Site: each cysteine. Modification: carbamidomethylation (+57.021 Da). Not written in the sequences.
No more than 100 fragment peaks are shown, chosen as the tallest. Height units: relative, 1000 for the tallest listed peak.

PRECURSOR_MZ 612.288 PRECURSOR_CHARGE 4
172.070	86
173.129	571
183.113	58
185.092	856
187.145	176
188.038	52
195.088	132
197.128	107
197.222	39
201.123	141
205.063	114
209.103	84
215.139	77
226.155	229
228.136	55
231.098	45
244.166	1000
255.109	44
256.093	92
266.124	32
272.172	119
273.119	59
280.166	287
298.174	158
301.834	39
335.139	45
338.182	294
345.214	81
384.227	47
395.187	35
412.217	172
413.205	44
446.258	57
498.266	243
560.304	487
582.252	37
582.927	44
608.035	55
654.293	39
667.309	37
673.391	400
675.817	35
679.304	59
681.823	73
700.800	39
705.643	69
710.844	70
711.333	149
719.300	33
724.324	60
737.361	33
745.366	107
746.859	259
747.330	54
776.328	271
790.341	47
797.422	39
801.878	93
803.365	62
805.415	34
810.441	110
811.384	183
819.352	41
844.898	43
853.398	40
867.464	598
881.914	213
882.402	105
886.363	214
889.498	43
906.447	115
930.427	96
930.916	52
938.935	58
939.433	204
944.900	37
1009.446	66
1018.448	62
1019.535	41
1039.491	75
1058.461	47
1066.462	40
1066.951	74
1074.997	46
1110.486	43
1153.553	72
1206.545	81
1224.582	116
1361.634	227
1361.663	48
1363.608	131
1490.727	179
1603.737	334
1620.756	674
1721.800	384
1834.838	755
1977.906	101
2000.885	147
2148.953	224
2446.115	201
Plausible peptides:
#1 PSINGTNGTN(deam)GAHANGDGHINTTPK, probability 95%
Intensity explained: 52%
Bond coverage: 18 of 24
Protein: inositol-3-phosphate synthase (SMACR_06543, A0A8S8ZXD5)
Residues: 2-26
Residues the ladder does not order: P1-S2, T9-N10, G11-A12, N15-D17, P24-K25
Annotated peaks: int. NG 172.070 | int. SI-CO 173.129 | int. SI-H2O 183.113 | b2 185.092 | int. GH 195.088 | int. SI 201.123 | int. AH 209.103 | y2-H2O 226.155 | int. IN 228.136 | y2 244.166 | int. NGT-H2O 255.109 | int. GAH 266.124 | int. NGT 273.119 | b3-H2O 280.166 | b3 298.174 | y3 345.214 | a4 384.227 | b4-NH3 395.187 | b4 412.217 | y4 446.258 | y5 560.304 | parent-NH3⁴⁺ 608.035 | b7-NH3 667.309 | y6 673.391 | b8-NH3 724.324 | y15²⁺ 745.366 | b17²⁺ 790.341 | y7 810.441 | y17-NH3²⁺ 844.898 | y17²⁺ 853.398 | y8 867.464 | y18²⁺ 881.914 | y19-NH3²⁺ 930.427 | y19²⁺ 938.935 | b10-H2O 939.433 | y21-NH3²⁺ 1009.446 | y22-NH3²⁺ 1066.462 | y22²⁺ 1074.997 | y11 1153.553 | y12 1224.582 | y13 1361.663 | y20 1977.906 | b21 2000.885 | y22 2148.953

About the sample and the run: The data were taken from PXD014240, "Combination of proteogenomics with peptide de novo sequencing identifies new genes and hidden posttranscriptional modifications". The sample was sourced from Sordaria macrospora. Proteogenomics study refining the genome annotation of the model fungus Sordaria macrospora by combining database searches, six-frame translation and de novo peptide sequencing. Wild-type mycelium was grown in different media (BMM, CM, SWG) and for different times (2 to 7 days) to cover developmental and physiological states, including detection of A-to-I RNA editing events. Conditions of this sample: strain: R19027 (wild type); genotype: wild type; genome: PRJNA391581; material: mycelium; time: 7 days; medium: BMM liquid medium; method: trypsin digestion, pH 8. Digestion enzyme: trypsin.